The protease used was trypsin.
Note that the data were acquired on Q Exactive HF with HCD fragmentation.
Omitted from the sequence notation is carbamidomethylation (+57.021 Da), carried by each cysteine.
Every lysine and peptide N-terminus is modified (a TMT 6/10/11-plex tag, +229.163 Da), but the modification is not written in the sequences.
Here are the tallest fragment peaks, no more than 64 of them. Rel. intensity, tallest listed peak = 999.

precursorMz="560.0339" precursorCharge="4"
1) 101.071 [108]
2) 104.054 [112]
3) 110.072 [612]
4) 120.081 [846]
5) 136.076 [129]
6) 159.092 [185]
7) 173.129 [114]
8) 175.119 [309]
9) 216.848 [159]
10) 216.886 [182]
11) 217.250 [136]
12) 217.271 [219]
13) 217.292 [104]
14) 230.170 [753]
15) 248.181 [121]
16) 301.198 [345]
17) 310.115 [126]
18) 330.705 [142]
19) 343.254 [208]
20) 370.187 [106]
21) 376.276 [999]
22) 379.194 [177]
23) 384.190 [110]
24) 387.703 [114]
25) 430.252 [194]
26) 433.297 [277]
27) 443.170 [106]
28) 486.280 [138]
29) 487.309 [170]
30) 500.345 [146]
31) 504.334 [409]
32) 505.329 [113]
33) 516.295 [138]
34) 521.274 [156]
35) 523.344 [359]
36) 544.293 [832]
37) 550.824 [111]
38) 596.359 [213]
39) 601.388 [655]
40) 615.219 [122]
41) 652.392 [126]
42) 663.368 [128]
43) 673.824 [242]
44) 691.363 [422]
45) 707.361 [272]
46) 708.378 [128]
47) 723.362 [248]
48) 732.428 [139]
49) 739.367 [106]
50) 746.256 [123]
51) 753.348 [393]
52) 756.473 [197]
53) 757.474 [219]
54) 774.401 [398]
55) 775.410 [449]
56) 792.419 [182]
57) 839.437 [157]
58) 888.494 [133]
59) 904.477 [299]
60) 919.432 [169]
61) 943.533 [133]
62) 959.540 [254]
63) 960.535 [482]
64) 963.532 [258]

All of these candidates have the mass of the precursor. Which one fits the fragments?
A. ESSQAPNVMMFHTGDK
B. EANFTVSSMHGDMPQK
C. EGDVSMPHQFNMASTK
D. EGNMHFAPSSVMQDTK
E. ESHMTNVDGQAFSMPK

It is B, EANFTVSSMHGDMPQK. Series b and y, matched ions: 1 for A, 14 for B, 1 for C, 1 for D and 1 for E.

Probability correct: 99%
Ions assigned:
  376.28 y1+
  504.33 y2+
  601.39 y3+
  301.20 y3++
  732.43 y4+
  904.48 y6+
  521.27 y7++
  673.82 y10++
  723.36 y11++
  430.25 b2+
  544.29 b3+
  691.36 b4+
  792.42 b5+
  753.35 b12++
  487.31 y2-NH3+
  774.40 b5-H2O+
  516.30 a3+
  663.37 a4+
  310.12 HGD internal
  443.17 SSMH internal
  101.07 imm. Q
  104.05 imm. M
  110.07 imm. H
  120.08 imm. F
  230.17 cleaved tag